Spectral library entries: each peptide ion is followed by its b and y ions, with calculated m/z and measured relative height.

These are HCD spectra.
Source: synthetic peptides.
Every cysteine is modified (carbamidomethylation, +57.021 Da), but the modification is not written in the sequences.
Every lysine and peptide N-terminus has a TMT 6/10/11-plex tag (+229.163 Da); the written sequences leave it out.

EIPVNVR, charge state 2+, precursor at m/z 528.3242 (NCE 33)
- m/z: 175.12; Int: 839 [y1]
- m/z: 274.19; Int: 100 [y2]
- m/z: 359.21; Int: 669 [b1]
- m/z: 388.23; Int: 40 [y3]
- m/z: 472.30; Int: 999 [b2]
- m/z: 487.30; Int: 20 [y4]
- m/z: 569.35; Int: 70 [b3]
- m/z: 584.35; Int: 749 [y5]
- m/z: 668.42; Int: 519 [b4]
- m/z: 697.44; Int: 529 [y6]
- m/z: 782.46; Int: 879 [b5]
- m/z: 881.53; Int: 310 [b6]

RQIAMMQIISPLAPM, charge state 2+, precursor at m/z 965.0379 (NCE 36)
- m/z: 247.11; Int: 999 [y2]
- m/z: 318.15; Int: 120 [y3]
- m/z: 528.29; Int: 60 [y5]
- m/z: 544.80; Int: 839 [b7++]
- m/z: 601.34; Int: 629 [b8++]
- m/z: 657.88; Int: 240 [b9++]
- m/z: 701.40; Int: 599 [b10++]
- m/z: 749.93; Int: 80 [b11++]
- m/z: 806.47; Int: 160 [b12++]
- m/z: 829.49; Int: 50 [b5]
- m/z: 841.99; Int: 50 [b13++]
- m/z: 960.53; Int: 70 [b6]
- m/z: 1088.59; Int: 100 [b7]
- m/z: 1201.67; Int: 100 [b8]
- m/z: 1314.76; Int: 50 [b9]
- m/z: 1401.79; Int: 80 [b10]

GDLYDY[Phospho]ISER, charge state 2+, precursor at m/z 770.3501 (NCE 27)
- m/z: 175.12; Int: 679 [y1]
- m/z: 287.19; Int: 80 [b1]
- m/z: 304.16; Int: 130 [y2]
- m/z: 391.19; Int: 180 [y3]
- m/z: 402.22; Int: 889 [b2]
- m/z: 504.28; Int: 70 [y4]
- m/z: 515.30; Int: 220 [b3]
- m/z: 678.37; Int: 120 [b4]
- m/z: 747.31; Int: 969 [y5]
- m/z: 793.39; Int: 999 [b5]
- m/z: 862.33; Int: 140 [y6]
- m/z: 1025.40; Int: 200 [y7]
- m/z: 1036.42; Int: 170 [b6]
- m/z: 1138.48; Int: 480 [y8]
- m/z: 1149.51; Int: 220 [b7]
- m/z: 1236.54; Int: 70 [b8]
- m/z: 1365.58; Int: 230 [b9]